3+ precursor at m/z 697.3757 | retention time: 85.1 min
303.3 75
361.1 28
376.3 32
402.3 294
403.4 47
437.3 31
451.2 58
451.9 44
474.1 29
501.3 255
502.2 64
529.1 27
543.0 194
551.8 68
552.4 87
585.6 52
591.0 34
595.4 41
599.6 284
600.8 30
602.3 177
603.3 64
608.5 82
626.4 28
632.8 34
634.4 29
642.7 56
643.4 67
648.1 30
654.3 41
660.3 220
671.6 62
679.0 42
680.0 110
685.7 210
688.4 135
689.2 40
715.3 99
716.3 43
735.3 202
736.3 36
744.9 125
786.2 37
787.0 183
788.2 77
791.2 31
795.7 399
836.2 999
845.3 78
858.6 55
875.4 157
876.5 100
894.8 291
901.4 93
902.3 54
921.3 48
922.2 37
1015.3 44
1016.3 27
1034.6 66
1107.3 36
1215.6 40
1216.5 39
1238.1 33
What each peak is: 303.3 = y2, 402.3 = y3, 501.3 = y4, 602.3 = y5, 715.3 = y6, 875.4 = y7, 595.4 = y10^2+, 901.4 = b6, 551.8 = b8^2+, 1215.6 = b9, 608.5 = b9^2+, 688.4 = b10^2+, 744.9 = b11^2+, 795.7 = b12^2+, 894.8 = b14^2+, 543.0 = b8-H2O^2+, 599.6 = b9-H2O^2+, 836.2 = b13-H2O^2+, 403.4 = y3 isotope, 502.2 = y4 isotope, 603.3 = y5 isotope, 716.3 = y6 isotope, 876.5 = y7 isotope, 902.3 = b6 isotope, 1216.5 = b9 isotope
Proposed sequence: (+229.16)-SVQEDINSLC(+57.02)LTVVQR, probability 99%
Modified residues: a TMT 6/10/11-plex tag on the N-terminus and carbamidomethylation on C10 | Formula: C85[13C]4H153N24[15N]O30S | Monoisotopic mass: 2089.1040 Da | Mass error: +0.6 ppm | Matched intensity: 64% | Bonds covered: 8 of 15 | Organism: Mus musculus | Observed mass: 2089.105 Da | Cleavage: one end was not made by the enzyme | Residues the ladder does not order: S1-I6, N7-S8, Q15-R16

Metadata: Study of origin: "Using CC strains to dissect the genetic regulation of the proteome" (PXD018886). The sample was obtained from Mus musculus. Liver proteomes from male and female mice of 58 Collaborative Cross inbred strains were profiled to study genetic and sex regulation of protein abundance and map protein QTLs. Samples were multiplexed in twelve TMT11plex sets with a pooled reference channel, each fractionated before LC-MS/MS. Conditions of this sample: material: liver; strain: Collaborative Cross inbred strains (mixed); mixed: 10 Collaborative Cross mice of both sexes plus pooled reference channel. Protease: trypsin. Fragmentation: CID; instrument: Orbitrap Fusion Lumos. Low-resolution MS/MS; allow 0.5 m/z on fragment masses.